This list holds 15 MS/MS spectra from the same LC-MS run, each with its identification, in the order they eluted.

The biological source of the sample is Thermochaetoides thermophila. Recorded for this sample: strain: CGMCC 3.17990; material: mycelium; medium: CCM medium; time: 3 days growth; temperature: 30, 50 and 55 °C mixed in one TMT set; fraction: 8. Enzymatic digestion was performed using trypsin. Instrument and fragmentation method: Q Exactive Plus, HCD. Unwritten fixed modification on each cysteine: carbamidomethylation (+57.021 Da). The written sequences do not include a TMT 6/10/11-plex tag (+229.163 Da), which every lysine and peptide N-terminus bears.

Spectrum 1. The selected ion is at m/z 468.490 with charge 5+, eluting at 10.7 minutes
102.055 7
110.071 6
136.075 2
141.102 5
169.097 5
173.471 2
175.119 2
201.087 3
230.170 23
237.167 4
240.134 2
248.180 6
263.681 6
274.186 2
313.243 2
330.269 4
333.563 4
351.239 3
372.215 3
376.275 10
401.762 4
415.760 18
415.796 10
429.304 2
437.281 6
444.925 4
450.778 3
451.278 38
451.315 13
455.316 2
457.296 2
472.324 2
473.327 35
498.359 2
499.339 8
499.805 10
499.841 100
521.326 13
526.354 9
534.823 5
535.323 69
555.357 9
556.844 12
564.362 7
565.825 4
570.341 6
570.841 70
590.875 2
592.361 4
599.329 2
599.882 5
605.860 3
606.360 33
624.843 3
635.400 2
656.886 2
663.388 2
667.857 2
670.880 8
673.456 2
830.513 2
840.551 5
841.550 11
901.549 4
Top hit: KNEAPAAAEPAKPK
Probability correct: 99%
Protein match: Uncharacterized protein (CTHT_0070530, G0SHM2)
Observed mass: 2337.414 Da
Peaks accounted for:
ion	m/z
Imm-E	102.06
internal-AP-CO	141.10
internal-AP	169.10
internal-EA	201.09
cleaved tag	230.17
y_2 2+	237.17
internal-APA	240.13
y_5 3+	333.56
b_2 2+	351.24
y_1	376.28
b_3 2+	415.76
y_3 2+	415.80
internal-AK	429.30
b_4 2+	451.28
y_4 2+	451.32
y_2-H2O	455.32
y_2	473.33
b_5 2+	499.81
y_5 2+	499.84
internal-PAK	526.35
b_6 2+	535.32
y_6-H2O 2+	555.36
y_6 2+	564.36
b_7 2+	570.84
y_7-H2O 2+	590.88
y_7 2+	599.88
b_8 2+	606.36
y_8 2+	635.40
b_9 2+	670.88
b_3	830.51
b_4	901.55

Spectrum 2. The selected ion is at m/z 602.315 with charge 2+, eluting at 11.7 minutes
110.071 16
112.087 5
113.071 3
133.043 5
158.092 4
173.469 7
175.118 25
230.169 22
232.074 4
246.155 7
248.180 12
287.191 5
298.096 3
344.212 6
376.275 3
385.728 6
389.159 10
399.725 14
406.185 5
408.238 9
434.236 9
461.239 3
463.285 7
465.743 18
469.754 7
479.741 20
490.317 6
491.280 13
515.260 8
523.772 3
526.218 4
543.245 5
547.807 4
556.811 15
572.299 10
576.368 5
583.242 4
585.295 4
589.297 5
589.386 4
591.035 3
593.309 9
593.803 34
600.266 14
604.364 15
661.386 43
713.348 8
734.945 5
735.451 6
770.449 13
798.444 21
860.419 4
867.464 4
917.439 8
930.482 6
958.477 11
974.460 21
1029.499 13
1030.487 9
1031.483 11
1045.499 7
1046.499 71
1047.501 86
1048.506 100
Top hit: GGFLGHCAR
Probability correct: 99%
Protein match: Uncharacterized protein (CTHT_0003710, G0RZP6)
Observed mass: 1202.615 Da
Peaks accounted for:
ion	m/z
Imm-H	110.07
Imm-R-NH3	112.09
Imm-C(cam)	133.04
y_1-NH3	158.09
y_1	175.12
cleaved tag	230.17
y_2	246.16
b_1	287.19
b_2	344.21
y_3-NH3	389.16
b_6 2+	399.73
y_3	406.19
a_3	463.29
b_7 2+	479.74
b_3	491.28
b_8 2+	515.26
y_4-NH3	526.22
y_4	543.25
a_4	576.37
y_5-NH3	583.24
precursor-H2O 2+	593.31
precursor-NH3 2+	593.80
y_5	600.27
b_4	604.36
b_5	661.39
y_6	713.35
a_6	770.45
b_6	798.44
y_7	860.42
y_8	917.44
a_7	930.48
b_7	958.48

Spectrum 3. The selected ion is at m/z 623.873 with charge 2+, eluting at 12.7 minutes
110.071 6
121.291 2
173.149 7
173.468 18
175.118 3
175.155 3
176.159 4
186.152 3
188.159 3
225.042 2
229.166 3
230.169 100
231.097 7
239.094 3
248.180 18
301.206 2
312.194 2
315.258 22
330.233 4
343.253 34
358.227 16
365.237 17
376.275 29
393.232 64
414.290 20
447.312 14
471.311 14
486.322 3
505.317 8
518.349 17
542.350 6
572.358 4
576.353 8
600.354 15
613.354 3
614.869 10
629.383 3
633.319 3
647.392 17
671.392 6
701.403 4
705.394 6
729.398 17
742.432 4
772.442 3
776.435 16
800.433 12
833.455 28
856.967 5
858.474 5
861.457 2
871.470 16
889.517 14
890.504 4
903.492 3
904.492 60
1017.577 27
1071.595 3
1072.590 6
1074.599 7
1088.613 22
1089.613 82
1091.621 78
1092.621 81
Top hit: IAGEEAAK
Probability correct: 99%
Observed mass: 1245.731 Da
Peaks accounted for:
ion	m/z
cleaved tag	230.17
a_1	315.26
b_1	343.25
y_1	376.28
b_2	414.29
y_2	447.31
b_3	471.31
y_3	518.35
a_4	572.36
b_4	600.35
precursor-H2O 2+	614.87
y_4-H2O	629.38
y_4	647.39
a_5	701.40
b_5	729.40
a_6	772.44
y_5	776.44
b_6	800.43
y_6	833.46
b_7	871.47
y_7	904.49

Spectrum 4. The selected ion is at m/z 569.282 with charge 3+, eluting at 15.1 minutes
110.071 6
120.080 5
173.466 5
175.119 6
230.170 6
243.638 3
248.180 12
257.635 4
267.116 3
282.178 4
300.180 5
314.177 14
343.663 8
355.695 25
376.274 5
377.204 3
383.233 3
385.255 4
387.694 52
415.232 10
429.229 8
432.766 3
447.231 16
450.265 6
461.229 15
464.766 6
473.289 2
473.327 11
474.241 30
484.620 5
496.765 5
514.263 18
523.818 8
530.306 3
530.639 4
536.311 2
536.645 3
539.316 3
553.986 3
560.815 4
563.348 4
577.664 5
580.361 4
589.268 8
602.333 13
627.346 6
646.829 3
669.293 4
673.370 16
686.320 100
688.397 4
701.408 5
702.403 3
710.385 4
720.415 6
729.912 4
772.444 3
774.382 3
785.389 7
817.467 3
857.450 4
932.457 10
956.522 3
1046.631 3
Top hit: M[Oxidation]HLM[Oxidation]FVPDGQGGR
Probability correct: 99%
Protein match: H/ACA ribonucleoprotein complex subunit NOP10 (CTHT_0027550, G0S761)
Observed mass: 1704.824 Da
Peaks accounted for:
ion	m/z
Imm-H	110.07
Imm-F	120.08
y_1	175.12
cleaved tag	230.17
b_2 2+	257.64
b_3 2+	314.18
y_7 2+	343.66
b_1	377.20
b_4 2+	387.69
b_2-CH4SO	450.27
b_5 2+	461.23
y_5	474.24
b_2	514.26
b_3-CH4SO	563.35
y_6	589.27
b_3	627.35
y_7-NH3	669.29
y_7	686.32
b_4-CH4SO	710.39
b_4	774.38
y_8	785.39
b_5-CH4SO	857.45
y_9	932.46
b_6-CH4SO	956.52

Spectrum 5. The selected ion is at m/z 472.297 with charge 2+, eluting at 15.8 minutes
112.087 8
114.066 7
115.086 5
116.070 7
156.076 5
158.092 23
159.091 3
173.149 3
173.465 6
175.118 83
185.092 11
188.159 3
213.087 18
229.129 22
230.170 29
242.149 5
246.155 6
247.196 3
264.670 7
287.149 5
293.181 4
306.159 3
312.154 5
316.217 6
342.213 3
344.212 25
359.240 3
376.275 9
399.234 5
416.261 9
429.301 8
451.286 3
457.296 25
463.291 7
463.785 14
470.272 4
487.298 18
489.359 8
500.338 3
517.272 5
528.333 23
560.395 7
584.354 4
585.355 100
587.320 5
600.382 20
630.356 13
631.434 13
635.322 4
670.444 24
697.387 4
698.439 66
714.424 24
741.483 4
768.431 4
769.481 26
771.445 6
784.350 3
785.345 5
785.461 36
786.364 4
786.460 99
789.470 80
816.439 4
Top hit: NLAGLAR
Probability correct: 99%
Protein match: 2',3'-cyclic-nucleotide 3'-phosphodiesterase (CTHT_0044820, G0S975)
Observed mass: 942.579 Da
Peaks accounted for:
ion	m/z
Imm-R-NH3	112.09
y_1-NH3	158.09
y_1	175.12
y_2-NH3	229.13
cleaved tag	230.17
internal-LAG	242.15
y_2	246.16
a_1	316.22
y_3-NH3	342.21
b_1	344.21
y_3	359.24
y_4-NH3	399.23
y_4	416.26
a_2	429.30
b_2	457.30
precursor-H2O 2+	463.29
precursor-NH3 2+	463.79
y_5-NH3	470.27
y_5	487.30
a_3	500.34
b_3	528.33
b_4	585.36
y_6	600.38
a_5	670.44
b_5	698.44
a_6	741.48
b_6	769.48

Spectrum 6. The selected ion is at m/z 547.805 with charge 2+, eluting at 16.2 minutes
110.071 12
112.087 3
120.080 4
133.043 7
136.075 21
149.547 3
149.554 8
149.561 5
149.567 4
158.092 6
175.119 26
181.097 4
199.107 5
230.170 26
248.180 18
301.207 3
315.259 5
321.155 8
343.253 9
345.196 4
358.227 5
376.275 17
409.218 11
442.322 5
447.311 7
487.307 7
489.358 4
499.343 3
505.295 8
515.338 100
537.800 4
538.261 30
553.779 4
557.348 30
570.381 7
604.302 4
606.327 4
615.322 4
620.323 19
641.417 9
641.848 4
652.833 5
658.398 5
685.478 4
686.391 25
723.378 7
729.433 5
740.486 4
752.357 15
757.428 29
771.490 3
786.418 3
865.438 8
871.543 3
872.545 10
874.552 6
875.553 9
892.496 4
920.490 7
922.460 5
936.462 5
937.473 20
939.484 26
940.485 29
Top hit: LVDEAYR
Probability correct: 99%
Protein match: Alpha-1,4 glucan phosphorylase (CTHT_0039120, G0S3W5)
Observed mass: 1093.595 Da
Peaks accounted for:
ion	m/z
Imm-R-NH3	112.09
Imm-Y	136.08
y_1-NH3	158.09
y_1	175.12
cleaved tag	230.17
a_1	315.26
y_2-NH3	321.16
b_1	343.25
y_3	409.22
b_2	442.32
y_4	538.26
b_3	557.35
a_4	658.40
b_4	686.39
a_5	729.43
y_6	752.36
b_5	757.43
a_6	892.50
b_6	920.49

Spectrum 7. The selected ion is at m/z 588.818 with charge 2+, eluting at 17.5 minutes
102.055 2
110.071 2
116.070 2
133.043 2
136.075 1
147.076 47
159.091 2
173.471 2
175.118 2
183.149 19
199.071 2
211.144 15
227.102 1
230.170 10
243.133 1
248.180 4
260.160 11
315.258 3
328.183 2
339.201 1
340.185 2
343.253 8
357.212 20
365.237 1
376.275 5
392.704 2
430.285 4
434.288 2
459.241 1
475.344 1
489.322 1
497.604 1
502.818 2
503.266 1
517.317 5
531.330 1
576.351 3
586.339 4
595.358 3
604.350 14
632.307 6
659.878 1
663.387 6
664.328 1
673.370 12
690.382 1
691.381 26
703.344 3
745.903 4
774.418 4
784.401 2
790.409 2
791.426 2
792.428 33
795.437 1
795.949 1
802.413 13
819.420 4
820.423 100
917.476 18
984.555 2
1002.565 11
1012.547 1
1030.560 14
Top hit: LSSSSEPLQ
Probability correct: 99%
Protein match: Protein-serine/threonine kinase (CTHT_0013820, G0S1J5)
Observed mass: 1175.621 Da
Peaks accounted for:
ion	m/z
Imm-E	102.06
y_1	147.08
internal-PL-CO	183.15
internal-PL	211.14
internal-EP	227.10
cleaved tag	230.17
y_2-NH3	243.13
y_2	260.16
a_1	315.26
y_3-H2O	339.20
y_3-NH3	340.19
b_1	343.25
y_3	357.21
b_2	430.29
a_3	489.32
b_3	517.32
a_4	576.35
b_4-H2O	586.34
b_4	604.35
a_5	663.39
b_5-H2O	673.37
b_5	691.38
a_6	792.43
b_6-H2O	802.41
b_6	820.42
b_7	917.48
a_8	1002.57
b_8-H2O	1012.55
b_8	1030.56

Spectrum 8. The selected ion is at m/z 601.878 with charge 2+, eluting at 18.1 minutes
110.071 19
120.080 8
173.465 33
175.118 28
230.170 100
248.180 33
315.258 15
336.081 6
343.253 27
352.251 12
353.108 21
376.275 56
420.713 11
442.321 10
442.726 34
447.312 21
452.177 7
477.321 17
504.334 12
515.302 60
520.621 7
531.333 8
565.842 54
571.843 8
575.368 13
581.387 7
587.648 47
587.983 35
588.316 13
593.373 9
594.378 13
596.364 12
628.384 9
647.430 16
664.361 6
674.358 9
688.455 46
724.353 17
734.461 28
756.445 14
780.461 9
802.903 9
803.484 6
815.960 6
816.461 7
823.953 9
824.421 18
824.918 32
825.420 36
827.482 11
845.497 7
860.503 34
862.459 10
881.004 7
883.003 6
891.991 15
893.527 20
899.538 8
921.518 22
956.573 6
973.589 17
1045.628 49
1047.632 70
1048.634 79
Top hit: LGDIQAK
Probability correct: 99%
Protein match: ABC transporter domain-containing protein (CTHT_0041040, G0SA53)
Observed mass: 1201.741 Da
Peaks accounted for:
ion	m/z
cleaved tag	230.17
a_1	315.26
b_1	343.25
y_1	376.28
y_2	447.31
b_3	515.30
y_3	575.37
b_4	628.38
y_4	688.46
b_5	756.45
y_5	803.48
b_6	827.48
y_6	860.50

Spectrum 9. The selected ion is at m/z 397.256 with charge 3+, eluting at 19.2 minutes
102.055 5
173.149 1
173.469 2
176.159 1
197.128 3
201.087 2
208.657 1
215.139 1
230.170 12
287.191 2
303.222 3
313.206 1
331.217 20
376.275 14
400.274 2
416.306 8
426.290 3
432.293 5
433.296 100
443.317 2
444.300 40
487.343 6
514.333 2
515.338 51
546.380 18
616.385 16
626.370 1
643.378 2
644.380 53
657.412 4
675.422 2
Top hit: TIAELGK
Probability correct: 99%
Protein match: dihydrolipoyllysine-residue succinyltransferase (CTHT_0048180, G0SAX9)
Observed mass: 1188.746 Da
Peaks accounted for:
ion	m/z
Imm-E	102.06
internal-AE	201.09
cleaved tag	230.17
a_1	303.22
b_1	331.22
y_1	376.28
a_2	416.31
b_2-H2O	426.29
y_2	433.30
b_2	444.30
a_3	487.34
b_3	515.34
y_3	546.38
a_4	616.39
b_4-H2O	626.37
b_4	644.38
y_4-H2O	657.41
y_4	675.42

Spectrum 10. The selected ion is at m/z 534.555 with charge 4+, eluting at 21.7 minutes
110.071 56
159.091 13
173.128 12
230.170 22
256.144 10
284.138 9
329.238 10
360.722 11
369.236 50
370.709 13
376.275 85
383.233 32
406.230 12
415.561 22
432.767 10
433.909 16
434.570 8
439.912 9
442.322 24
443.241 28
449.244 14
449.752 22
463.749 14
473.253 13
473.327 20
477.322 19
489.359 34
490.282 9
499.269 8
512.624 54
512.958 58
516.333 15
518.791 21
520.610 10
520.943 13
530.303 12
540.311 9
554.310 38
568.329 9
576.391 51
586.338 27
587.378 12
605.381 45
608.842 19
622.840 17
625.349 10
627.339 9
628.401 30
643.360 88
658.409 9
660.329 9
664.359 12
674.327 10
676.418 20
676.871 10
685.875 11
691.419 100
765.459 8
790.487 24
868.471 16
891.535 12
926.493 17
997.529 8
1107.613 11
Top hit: VIWHVDGAHTVDSLK
Probability correct: 99%
Protein match: Folylpolyglutamate synthase (CTHT_0073840, G0SHY7)
Observed mass: 2134.191 Da
Peaks accounted for:
ion	m/z
Imm-H	110.07
Imm-W	159.09
cleaved tag	230.17
b_1	329.24
y_1	376.28
b_4 2+	383.23
b_9 3+	415.56
b_5 2+	432.77
b_2	442.32
b_10 3+	449.24
y_2	489.36
b_6 2+	490.28
b_7 2+	518.79
b_12 3+	520.61
b_12 3+ 13C	520.94
precursor-NH3 4+	530.30
b_8 2+	554.31
y_3	576.39
b_9 2+	622.84
y_10-H2O 2+	627.34
b_3	628.40
b_10-H2O 2+	664.36
y_11-H2O 2+	676.87
y_11 2+	685.88
y_4	691.42
b_4	765.46
y_5	790.49
y_6	891.54
b_8	1107.61

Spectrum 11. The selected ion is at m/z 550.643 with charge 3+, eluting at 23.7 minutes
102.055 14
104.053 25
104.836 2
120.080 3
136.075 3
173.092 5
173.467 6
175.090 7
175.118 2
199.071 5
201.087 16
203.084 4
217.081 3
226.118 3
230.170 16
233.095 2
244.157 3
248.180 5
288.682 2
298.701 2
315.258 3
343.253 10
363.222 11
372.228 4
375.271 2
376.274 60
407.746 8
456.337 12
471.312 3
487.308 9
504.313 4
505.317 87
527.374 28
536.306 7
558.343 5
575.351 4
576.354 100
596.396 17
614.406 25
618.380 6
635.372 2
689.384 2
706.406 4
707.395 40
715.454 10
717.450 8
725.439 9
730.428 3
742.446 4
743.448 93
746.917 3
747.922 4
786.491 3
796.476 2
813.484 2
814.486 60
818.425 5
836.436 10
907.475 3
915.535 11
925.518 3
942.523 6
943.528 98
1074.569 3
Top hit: ILASEAEMAEK
Probability correct: 99%
Protein match: Prohibitin-like protein (CTHT_0041710, G0SAB8)
Observed mass: 1648.907 Da
Peaks accounted for:
ion	m/z
Imm-E	102.06
Imm-M	104.05
internal-EA-CO	173.09
internal-MA-CO	175.09
internal-SE-H2O	199.07
internal-EA	201.09
internal-MA	203.08
internal-SE	217.08
cleaved tag	230.17
y_2-H2O 2+	244.16
y_3 2+	288.68
a_1	315.26
b_1	343.25
y_1	376.27
b_2	456.34
y_2-H2O	487.31
y_2	505.32
b_3	527.37
y_3-H2O	558.34
y_3	576.35
b_4-H2O	596.40
b_4	614.41
y_4-H2O	689.38
y_4	707.40
a_5	715.45
b_5-H2O	725.44
b_5	743.45
a_6	786.49
b_6-H2O	796.48
b_6	814.49
y_5-H2O	818.43
y_5	836.44
y_6	907.48
a_7	915.54
b_7-H2O	925.52
b_7	943.53
b_8	1074.57

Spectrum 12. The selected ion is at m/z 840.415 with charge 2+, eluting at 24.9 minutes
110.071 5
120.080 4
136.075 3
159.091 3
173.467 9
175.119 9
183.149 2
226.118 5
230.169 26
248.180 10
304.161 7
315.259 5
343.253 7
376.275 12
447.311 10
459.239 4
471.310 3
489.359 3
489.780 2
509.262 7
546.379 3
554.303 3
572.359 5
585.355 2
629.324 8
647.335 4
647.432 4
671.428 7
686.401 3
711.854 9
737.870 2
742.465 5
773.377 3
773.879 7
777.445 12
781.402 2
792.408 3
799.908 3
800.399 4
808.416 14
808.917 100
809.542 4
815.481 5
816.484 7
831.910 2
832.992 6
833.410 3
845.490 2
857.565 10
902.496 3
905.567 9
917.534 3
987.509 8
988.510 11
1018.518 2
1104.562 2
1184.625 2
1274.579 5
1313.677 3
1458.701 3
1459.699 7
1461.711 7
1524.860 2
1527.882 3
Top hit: IQNTWDM[Oxidation]LEER
Probability correct: 90%
Protein match: Tyrosine--tRNA ligase (CTHT_0059090, G0SD63)
Observed mass: 1678.815 Da
Peaks accounted for:
ion	m/z
Imm-W	159.09
y_1	175.12
cleaved tag	230.17
y_2	304.16
a_1	315.26
b_1	343.25
b_2	471.31
b_3	585.36
y_5-CH4SO	629.32
b_4	686.40
precursor-CH4SO 2+	808.42
b_6	987.51

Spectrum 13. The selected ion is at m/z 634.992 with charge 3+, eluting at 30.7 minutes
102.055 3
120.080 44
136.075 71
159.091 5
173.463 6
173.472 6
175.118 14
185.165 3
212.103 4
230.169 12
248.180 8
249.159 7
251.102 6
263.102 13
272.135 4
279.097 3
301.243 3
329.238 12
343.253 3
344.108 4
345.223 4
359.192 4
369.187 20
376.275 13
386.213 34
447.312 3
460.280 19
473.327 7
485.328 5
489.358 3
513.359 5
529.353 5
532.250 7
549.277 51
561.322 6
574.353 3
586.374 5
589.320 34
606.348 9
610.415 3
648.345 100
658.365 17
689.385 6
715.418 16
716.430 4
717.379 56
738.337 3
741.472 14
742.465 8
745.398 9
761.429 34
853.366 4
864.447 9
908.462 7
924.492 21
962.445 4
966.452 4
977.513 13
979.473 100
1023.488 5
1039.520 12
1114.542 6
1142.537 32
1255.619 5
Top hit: VMEQFDYIVYPNR
Probability correct: 99%
Protein match: Fatty acid synthase subunit alpha (CTHT_0037740, G0S866)
Observed mass: 1901.954 Da
Peaks accounted for:
ion	m/z
Imm-E	102.06
Imm-F	120.08
Imm-Y	136.08
y_1	175.12
internal-PN	212.10
cleaved tag	230.17
internal-DY-CO	251.10
internal-FD	263.10
y_2-NH3	272.14
internal-DY	279.10
a_1	301.24
b_1	329.24
y_3-NH3	369.19
y_3	386.21
b_2	460.28
y_4-NH3	532.25
y_4	549.28
a_3	561.32
b_3	589.32
y_5	648.35
a_4	689.39
b_4	717.38
y_6	761.43
b_5	864.45
y_7	924.49
b_6-NH3	962.45
b_6	979.47
y_8	1039.52
a_7	1114.54
b_7	1142.54
b_8	1255.62

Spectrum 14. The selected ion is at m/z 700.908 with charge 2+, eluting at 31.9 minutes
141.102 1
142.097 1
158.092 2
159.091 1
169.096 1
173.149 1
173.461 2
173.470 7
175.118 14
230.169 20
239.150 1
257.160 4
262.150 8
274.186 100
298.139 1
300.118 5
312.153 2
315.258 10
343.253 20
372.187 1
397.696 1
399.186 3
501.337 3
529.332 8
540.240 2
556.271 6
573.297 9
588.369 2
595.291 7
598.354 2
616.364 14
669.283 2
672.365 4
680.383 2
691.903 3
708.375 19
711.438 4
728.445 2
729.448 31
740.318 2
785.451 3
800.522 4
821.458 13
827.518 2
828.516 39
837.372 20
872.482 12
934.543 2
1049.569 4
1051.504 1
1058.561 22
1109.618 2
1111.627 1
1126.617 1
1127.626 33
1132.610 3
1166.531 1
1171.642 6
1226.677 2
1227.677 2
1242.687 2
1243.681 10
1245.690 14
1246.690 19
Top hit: LWSLVPSDVR
Probability correct: 99%
Protein match: Large ribosomal subunit protein uL15 (CTHT_0067510, G0SGT6)
Observed mass: 1399.801 Da
Peaks accounted for:
ion	m/z
y_1-NH3	158.09
Imm-W	159.09
y_1	175.12
cleaved tag	230.17
y_2-NH3	257.16
y_2	274.19
internal-PSD	300.12
a_1	315.26
b_1	343.25
y_3-NH3	372.19
internal-VPSD	399.19
a_2	501.34
b_2	529.33
y_5-NH3	556.27
y_5	573.30
a_3	588.37
b_3-H2O	598.35
b_3	616.36
y_6	672.37
precursor-H2O 2+	691.90
b_4-H2O	711.44
b_4	729.45
y_7	785.45
a_5	800.52
b_5	828.52
y_8	872.48
y_9	1058.56
b_8-H2O	1109.62
b_8	1127.63

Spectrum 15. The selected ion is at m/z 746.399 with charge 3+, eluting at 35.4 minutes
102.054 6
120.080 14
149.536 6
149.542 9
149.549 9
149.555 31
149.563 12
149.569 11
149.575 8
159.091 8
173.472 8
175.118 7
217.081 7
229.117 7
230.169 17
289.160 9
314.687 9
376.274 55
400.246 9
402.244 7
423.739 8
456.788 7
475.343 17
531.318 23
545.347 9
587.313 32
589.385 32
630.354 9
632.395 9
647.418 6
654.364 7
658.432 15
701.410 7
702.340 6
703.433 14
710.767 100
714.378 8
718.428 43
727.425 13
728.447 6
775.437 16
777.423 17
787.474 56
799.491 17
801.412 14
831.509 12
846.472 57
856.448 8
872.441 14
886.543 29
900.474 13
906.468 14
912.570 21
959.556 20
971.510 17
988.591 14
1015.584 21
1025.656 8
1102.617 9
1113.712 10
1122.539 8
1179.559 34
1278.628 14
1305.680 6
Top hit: GLMPFAIVGSEEFVEIGGR
Probability correct: 99%
Protein match: Septin-type G domain-containing protein (CTHT_0011000, G0S0R8)
Observed mass: 2236.175 Da
Peaks accounted for:
ion	m/z
Imm-E	102.05
Imm-F	120.08
y_1	175.12
cleaved tag	230.17
y_3	289.16
y_4	402.24
b_3	531.32
y_6	630.35
b_5	775.44
y_7	777.42
b_6	846.47
y_8	906.47
b_7	959.56
y_10	1122.54
y_11	1179.56
y_12	1278.63
Probable second peptide in the scan: TITLEVESSDTIENVK/3 at m/z 746.08, with y_1 376.27, y_2 475.34, b_3 545.35, y_3 589.39, b_4 658.43, y_4 718.43, b_5 787.47, y_5 831.51, b_6 886.54, b_7 1015.58, b_8 1102.62